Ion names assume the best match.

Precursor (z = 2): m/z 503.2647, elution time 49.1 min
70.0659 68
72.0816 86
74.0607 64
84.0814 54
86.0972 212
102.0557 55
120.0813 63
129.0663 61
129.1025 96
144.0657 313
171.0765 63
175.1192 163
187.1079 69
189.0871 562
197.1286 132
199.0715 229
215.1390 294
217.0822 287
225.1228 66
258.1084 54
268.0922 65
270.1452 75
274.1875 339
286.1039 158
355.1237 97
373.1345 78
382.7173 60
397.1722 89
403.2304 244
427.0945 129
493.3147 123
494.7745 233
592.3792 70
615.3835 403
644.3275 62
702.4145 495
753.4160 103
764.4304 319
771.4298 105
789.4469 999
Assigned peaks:
72.08 Imm-V
74.06 Imm-T
86.10 Imm-L/I
102.06 Imm-E
175.12 y1
189.09 a2
199.07 b2-18
217.08 b2
274.19 y2
286.10 b3-18
373.13 b4-18
403.23 y3
615.38 y5
702.41 y6
771.43 y7-18
789.45 y7
Match: DTSSLVEVR - high
Modified residues: none
Formula: C41H72N12O17
Mass error: +1.0 ppm
Bonds covered: 6 of 8
Protein match: Ephrin type-A receptor 4 (EPHA4, P54764)
Residues: 222-230
Taxon: Homo sapiens
Order not shown by the fragments: D1-T2, L5-V6

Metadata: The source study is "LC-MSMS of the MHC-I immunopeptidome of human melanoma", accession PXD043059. This sample is of Homo sapiens origin. Sample conditions: extract: MHC class I immunoprecipitated peptides. Enzyme field: none; sample not digested. The mass spectrometer was orbitrap.